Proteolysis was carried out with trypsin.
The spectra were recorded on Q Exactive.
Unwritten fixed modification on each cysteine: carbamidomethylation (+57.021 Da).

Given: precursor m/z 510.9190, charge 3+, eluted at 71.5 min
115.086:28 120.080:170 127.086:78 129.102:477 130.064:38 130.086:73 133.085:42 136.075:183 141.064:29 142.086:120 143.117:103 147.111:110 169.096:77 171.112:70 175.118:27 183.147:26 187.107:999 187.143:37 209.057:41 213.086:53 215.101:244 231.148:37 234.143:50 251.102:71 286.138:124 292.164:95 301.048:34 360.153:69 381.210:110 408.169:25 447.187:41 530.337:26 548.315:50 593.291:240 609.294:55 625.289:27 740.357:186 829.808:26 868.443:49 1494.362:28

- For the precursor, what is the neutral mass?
  (m/z − 1.00728) × 3 = 1529.735 Da.

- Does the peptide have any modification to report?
  No, nothing to report.

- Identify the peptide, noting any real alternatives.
  1) DVVADYKFPDFSK (99%)

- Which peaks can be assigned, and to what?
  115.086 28 ?
120.080 170 imm F
127.086 78 ?
129.102 477 y1-H2O
130.064 38 ?
130.086 73 y1-NH3
133.085 42 ?
136.075 183 imm Y
141.064 29 ?
142.086 120 ?
143.117 103 internal VA-CO
147.111 110 y1
169.096 77 ?
171.112 70 internal VA
175.118 27 ?
183.147 26 ?
187.107 999 a2
187.143 37 ?
209.057 41 ?
213.086 53 internal PD
215.101 244 b2
231.148 37 ?
234.143 50 y2
251.102 71 ?
286.138 124 internal VAD
292.164 95 internal YK
301.048 34 ?
360.153 69 internal FPD
381.210 110 y3
408.169 25 ?
447.187 41 internal PDFS
530.337 26 ?
548.315 50 ?
593.291 240 y5
609.294 55 y10++
625.289 27 ?
740.357 186 y6
829.808 26 ?
868.443 49 y7
1494.362 28 ?

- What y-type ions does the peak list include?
  y1, y2, y3, y5, y6, y7 and y10.

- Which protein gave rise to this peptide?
  Putative Nitrite oxidoreductase, alpha subunit (NITMOv2_4534, A0A0K2GIY8), residues 400 to 412; number of other genes with the same peptide: 2.